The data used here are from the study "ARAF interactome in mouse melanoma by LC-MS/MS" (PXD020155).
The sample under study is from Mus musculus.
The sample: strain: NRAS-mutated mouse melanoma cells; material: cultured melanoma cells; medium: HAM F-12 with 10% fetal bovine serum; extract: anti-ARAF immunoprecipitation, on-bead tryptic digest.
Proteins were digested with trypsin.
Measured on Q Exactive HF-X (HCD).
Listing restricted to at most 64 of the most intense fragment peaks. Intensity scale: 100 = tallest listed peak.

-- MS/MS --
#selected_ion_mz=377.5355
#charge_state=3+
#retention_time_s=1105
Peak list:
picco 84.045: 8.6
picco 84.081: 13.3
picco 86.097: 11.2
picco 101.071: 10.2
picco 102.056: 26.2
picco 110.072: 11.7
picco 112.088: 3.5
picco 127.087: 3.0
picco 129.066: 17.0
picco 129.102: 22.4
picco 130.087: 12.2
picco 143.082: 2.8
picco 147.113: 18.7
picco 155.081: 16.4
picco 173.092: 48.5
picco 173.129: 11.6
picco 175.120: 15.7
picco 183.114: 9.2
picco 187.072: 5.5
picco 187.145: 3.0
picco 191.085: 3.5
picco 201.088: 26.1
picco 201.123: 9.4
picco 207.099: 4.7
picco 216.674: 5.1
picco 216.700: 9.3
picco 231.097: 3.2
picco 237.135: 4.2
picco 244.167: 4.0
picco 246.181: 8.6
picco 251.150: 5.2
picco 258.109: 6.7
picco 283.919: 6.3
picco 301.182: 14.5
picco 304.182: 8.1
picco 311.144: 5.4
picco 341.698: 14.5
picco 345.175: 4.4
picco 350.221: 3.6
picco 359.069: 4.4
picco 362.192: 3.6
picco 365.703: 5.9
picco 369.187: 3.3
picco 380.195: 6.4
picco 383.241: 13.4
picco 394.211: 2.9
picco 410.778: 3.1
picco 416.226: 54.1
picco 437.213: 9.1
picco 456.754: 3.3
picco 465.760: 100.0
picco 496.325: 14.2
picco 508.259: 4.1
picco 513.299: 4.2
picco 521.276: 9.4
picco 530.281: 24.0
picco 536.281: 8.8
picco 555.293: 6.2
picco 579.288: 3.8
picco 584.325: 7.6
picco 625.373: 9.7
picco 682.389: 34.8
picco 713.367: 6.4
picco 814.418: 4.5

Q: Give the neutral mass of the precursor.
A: 1129.585 Da, obtained as 3 × (m/z − 1.00728).

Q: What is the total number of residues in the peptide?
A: The peptide is 10 residues long.

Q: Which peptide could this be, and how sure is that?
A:
* AEVTEAARQR (prob. 0.99)

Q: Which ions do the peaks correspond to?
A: 465.760 = y8^2+, 416.226 = y7^2+, 173.092 = a2, 102.056 = imm(E), 201.088 = b2, 530.281 = y9^2+, 175.120 = y1, 301.182 = y5^2+, 173.129 = int. VT-CO, 101.071 = imm(Q), 201.123 = int. VT, 521.276 = y9-H2O^2+, 183.114 = int. VT-H2O, 84.045 = imm(E-H2O), 584.325 = y5-NH3, 713.367 = y6-NH3, 365.703 = y6^2+, 814.418 = y7-NH3, 112.088 = imm(R-NH3), 456.754 = y8-H2O^2+, 231.097 = int. TE, 143.082 = int. AA
Probable second peptide in the scan: AGEIHVK/2 at m/z 377.22, with 129.066 = b2, 147.113 = y1, 246.181 = y2, 258.109 = b3, 383.241 = y3, 496.325 = y4, 625.373 = y5, 682.389 = y6